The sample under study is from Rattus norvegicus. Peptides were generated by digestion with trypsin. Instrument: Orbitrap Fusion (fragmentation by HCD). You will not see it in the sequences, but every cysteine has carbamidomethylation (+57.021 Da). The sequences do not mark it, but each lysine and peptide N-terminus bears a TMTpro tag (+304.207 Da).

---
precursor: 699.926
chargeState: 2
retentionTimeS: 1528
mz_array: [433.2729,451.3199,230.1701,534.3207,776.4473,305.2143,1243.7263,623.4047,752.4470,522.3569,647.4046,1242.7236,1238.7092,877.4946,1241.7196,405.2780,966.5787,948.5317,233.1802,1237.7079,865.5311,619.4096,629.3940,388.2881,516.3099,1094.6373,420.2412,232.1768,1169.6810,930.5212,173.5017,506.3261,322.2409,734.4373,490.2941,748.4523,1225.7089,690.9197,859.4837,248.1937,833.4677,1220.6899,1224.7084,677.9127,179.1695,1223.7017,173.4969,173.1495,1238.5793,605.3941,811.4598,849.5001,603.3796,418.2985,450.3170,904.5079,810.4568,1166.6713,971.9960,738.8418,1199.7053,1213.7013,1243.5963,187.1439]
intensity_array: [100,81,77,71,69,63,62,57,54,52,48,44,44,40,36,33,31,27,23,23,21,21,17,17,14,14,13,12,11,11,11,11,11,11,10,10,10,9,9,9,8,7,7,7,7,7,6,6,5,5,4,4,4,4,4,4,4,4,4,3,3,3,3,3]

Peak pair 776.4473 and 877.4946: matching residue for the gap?
Here the gap is 101.0473, a match for threonine (T) with its residue mass of 101.0477.

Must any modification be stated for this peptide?
No, there is none to report.

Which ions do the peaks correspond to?
tag ion 305.2143, a1 405.2780, b1 433.2729, y1 451.3199, a2 506.3261, b2-H2O 516.3099, y2 522.3569, b2 534.3207, y3-H2O 605.3941, a3 619.4096, y3 623.4047, b3-H2O 629.3940, b3 647.4046, p-H2O^2 690.9197, y4-H2O 734.4373, a4 748.4523, y4 752.4470, b4 776.4473, a5 849.5001, b5-H2O 859.4837, y5 865.5311, b5 877.4946, b6-H2O 930.5212, b6 948.5317, y6 966.5787

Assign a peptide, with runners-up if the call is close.
QTIETAK
Confidence in the match: secure, 99%
Also possible: nothing close

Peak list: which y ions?
y1, y2, y3, y4, y5 and y6.